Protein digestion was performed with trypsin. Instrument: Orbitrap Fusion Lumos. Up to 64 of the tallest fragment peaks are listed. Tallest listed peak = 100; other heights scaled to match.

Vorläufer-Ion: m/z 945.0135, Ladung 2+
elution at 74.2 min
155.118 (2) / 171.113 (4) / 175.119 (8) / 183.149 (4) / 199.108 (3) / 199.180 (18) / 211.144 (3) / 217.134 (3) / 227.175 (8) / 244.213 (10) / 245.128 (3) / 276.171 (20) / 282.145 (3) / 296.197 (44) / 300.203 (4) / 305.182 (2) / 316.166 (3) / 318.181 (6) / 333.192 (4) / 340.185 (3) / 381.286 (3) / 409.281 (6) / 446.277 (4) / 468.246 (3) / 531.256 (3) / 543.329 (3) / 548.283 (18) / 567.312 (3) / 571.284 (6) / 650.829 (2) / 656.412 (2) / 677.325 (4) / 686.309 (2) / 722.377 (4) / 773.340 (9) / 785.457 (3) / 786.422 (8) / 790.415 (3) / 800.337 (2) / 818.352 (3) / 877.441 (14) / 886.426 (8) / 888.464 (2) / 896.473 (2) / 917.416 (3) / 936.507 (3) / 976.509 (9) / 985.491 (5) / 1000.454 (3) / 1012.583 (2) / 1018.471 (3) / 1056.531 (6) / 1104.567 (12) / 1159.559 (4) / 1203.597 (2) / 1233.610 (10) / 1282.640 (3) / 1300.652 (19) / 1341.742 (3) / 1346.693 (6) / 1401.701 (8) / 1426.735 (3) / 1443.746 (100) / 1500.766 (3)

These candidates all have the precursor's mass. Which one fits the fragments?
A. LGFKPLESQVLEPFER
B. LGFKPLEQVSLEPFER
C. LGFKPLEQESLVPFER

B. Counting the matched b and y ions gives 18 for A, 21 for B and 17 for C.

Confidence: 99%
Annotation: [(175.119, "y1+"), (548.283, "y4+"), (677.325, "y5+"), (790.415, "y6+"), (877.441, "y7+"), (976.509, "y8+"), (1104.567, "y9+"), (1233.610, "y10+"), (1346.693, "y11+"), (1443.746, "y12+"), (722.377, "y12++"), (786.422, "y13++"), (888.464, "y15++"), (171.113, "b2+"), (318.181, "b3+"), (446.277, "b4+"), (543.329, "b5+"), (656.412, "b6+"), (785.457, "b7+"), (1012.583, "b9+"), (1341.742, "b12+"), (531.256, "y4-NH3+"), (183.149, "int PL-CO"), (211.144, "int PL"), (217.134, "int PF-CO"), (245.128, "int PF"), (276.171, "int FK"), (333.192, "int GFK"), (340.185, "int PLE"), (468.246, "int PLEQ"), (567.312, "int PLEQV")]